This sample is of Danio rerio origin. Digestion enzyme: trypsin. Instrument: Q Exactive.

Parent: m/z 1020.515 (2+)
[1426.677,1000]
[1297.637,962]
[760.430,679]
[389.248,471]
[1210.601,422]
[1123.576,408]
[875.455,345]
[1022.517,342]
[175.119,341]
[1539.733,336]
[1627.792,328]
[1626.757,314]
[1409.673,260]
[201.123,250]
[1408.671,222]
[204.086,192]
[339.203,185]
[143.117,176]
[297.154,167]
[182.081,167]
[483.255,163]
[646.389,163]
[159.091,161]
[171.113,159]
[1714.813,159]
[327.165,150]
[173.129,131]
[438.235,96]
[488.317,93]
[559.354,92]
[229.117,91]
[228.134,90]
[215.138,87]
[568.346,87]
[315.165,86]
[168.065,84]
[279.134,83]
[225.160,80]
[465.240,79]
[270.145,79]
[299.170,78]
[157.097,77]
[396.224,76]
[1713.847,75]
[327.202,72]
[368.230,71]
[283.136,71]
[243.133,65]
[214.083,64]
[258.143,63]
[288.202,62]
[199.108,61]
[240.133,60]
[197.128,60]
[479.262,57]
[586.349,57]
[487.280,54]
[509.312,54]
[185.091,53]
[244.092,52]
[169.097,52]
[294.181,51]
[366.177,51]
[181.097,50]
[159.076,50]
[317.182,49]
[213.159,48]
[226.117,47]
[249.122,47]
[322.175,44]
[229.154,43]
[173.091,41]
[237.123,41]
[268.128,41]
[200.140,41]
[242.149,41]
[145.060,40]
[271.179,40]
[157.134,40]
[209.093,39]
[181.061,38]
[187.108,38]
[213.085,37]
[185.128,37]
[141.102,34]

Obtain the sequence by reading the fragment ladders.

A neutral mass of 2039.015 Da follows from the precursor at m/z 1020.515 with charge 2+.

From a start of water plus a proton (19.018), the y ions read from the C-terminal end:
y1 175.119: +156.101 = R
y2 288.202: +113.083 = L/I
y3 389.248: +101.046 = T
y4 488.317: +99.069 = V
y5 559.354: +71.037 = A
y6 646.389: +87.035 = S
y7 760.430: +114.041 = N
y8 875.455: +115.025 = D
y9 1022.517: +147.062 = F
y10 1123.576: +101.059 = T
y11 1210.601: +87.025 = S
y12 1297.637: +87.036 = S
y13 1426.677: +129.040 = E
Taking the last y ion from MH+ leaves 613.35 = an unresolved gap

b-ion ladder, read starting at the N-terminus, from a single proton (1.007):
b? 157.097: +156.090 = perhaps R, or G + V (order unknown)
b? 327.202: +170.105 = perhaps A + V, or G + L/I (order unknown)

Across the two ladders, b 327.202 to the complement of y 1426.677: 287.15 = perhaps M + R (order unknown)

Putting the steps together: (156.090 Da)(170.105 Da)(287.15 Da)ESSTFDNSAVTLR. This is not a full sequence. Read L as L or I.

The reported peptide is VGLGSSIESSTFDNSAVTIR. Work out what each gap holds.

The gap of 156.090 is VG, calculated 156.090.
The gap of 170.105 is LG, calculated 170.106.
The gap of 287.15 is SSI, calculated 287.148.
Peptide mass: 2039.017 Da (calculated).

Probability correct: 99%
Matched peaks: 143.117 is internal GL-CO | 145.060 is internal GS | 157.097 is b2+ | 159.076 is internal SA | 171.113 is internal GL | 173.129 is internal SI-CO | 175.119 is y1+ | 197.128 is internal TI-H2O | 201.123 is internal SI | 215.138 is internal TI | 228.134 is internal GLG | 240.133 is internal LGS-H2O | 243.133 is internal IE | 249.122 is internal TF | 258.143 is internal LGS | 288.202 is y2+ | 315.165 is internal GLGS | 327.202 is b4+ | 389.248 is y3+ | 396.224 is b5-H2O+ | 483.255 is b6-H2O+ | 488.317 is y4+ | 559.354 is y5+ | 646.389 is y6+ | 760.430 is y7+ | 875.455 is y8+ | 1022.517 is y9+ | 1123.576 is y10+ | 1210.601 is y11+ | 1297.637 is y12+ | 1408.671 is y13-H2O+ | 1409.673 is y13-H2O+ 13C | 1426.677 is y13+